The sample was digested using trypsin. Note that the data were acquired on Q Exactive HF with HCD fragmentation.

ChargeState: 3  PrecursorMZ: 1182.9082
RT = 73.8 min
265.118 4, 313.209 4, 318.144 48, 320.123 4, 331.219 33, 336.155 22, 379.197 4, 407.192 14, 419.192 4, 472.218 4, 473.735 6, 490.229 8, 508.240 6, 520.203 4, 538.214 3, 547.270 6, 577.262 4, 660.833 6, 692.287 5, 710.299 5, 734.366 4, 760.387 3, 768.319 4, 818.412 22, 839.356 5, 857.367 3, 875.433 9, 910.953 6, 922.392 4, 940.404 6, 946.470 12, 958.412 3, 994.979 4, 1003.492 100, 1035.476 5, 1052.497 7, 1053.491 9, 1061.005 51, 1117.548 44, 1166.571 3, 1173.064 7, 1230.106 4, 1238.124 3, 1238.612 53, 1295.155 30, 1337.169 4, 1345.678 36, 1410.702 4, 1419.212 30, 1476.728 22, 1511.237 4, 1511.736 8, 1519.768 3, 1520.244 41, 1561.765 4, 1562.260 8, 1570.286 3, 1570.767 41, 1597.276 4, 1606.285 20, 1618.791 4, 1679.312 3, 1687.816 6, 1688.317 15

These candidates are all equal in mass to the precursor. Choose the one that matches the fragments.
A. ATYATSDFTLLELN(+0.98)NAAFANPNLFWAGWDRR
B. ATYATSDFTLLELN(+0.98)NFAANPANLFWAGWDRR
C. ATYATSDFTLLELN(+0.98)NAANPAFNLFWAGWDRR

Candidate C. Matched b and y fragment ions: 26 for A, 24 for B and 28 for C.

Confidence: 0.98
Interpreted peaks: y2 (331.22), y6 (760.39), y7 (946.47), y7²⁺ (473.74), y8²⁺ (547.27), y10²⁺ (660.83), y11²⁺ (734.37), y13²⁺ (818.41), y14²⁺ (875.43), y15²⁺ (910.95), y17²⁺ (1003.49), y18²⁺ (1061.01), y19²⁺ (1117.55), y21²⁺ (1238.61), y22²⁺ (1295.16), y23²⁺ (1345.68), y24²⁺ (1419.21), y25²⁺ (1476.73), y26²⁺ (1520.24), y27²⁺ (1570.77), y28²⁺ (1606.29), y29²⁺ (1687.82), b3 (336.16), b4 (407.19), b5 (508.24), b7 (710.30), b8 (857.37), b9 (958.41), y2-H2O (313.21), y13-NH3 (1618.79), y17-NH3²⁺ (994.98), y18-NH3²⁺ (1052.50), y20-H2O²⁺ (1173.06), y21-NH3²⁺ (1230.11), y23-NH3²⁺ (1337.17), y24-NH3²⁺ (1410.70), y26-H2O²⁺ (1511.24), y26-NH3²⁺ (1511.74), y27-H2O²⁺ (1561.77), y27-NH3²⁺ (1562.26), y28-H2O²⁺ (1597.28), y29-NH3²⁺ (1679.31), b3-H2O (318.14), b5-H2O (490.23), b6-H2O (577.26), b7-H2O (692.29), b8-H2O (839.36), b9-H2O (940.40), b10-H2O (1053.49), b11-H2O (1166.57), a4 (379.20), internal TY (265.12), y29²⁺+i (1688.32)